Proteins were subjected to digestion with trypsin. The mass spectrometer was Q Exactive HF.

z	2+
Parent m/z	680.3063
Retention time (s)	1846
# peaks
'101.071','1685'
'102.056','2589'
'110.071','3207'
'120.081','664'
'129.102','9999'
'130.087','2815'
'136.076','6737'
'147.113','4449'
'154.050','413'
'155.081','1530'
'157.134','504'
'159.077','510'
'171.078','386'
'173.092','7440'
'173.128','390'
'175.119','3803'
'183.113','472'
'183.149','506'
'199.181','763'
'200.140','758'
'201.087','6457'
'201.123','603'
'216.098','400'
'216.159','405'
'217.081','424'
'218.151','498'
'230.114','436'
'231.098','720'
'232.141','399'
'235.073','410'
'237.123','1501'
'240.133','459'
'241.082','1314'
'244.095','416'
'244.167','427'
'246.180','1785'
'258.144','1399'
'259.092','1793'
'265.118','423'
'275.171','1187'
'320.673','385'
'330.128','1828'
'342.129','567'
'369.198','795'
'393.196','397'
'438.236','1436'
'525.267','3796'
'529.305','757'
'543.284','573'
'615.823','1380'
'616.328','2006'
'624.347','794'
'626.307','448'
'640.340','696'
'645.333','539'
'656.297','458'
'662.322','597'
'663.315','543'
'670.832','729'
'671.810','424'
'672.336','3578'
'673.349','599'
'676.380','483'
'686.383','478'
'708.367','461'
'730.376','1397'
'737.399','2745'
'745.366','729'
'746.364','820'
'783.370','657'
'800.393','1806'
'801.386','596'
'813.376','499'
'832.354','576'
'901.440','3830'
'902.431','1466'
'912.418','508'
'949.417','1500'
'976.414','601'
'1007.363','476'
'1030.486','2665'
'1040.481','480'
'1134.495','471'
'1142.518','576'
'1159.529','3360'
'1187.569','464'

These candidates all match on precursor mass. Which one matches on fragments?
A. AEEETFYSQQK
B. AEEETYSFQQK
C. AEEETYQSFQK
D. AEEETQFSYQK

D, sequence AEEETQFSYQK. Totals of matched b and y ions: 8 for A, 8 for B, 8 for C and 11 for D.

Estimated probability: 99%
Interpreted peaks:
147.11,y1
275.17,y2
438.24,y3
525.27,y4
672.34,y5
800.39,y6
901.44,y7
1030.49,y8
1159.53,y9
201.09,b2
330.13,b3
129.10,y1-H2O
130.09,y1-NH3
258.14,y2-NH3
783.37,y6-NH3
173.09,a2
230.11,int. TQ
231.10,int. ET
241.08,int. EE-H2O
259.09,int. EE
101.07,immonium Q
102.06,immonium E
120.08,immonium F
136.08,immonium Y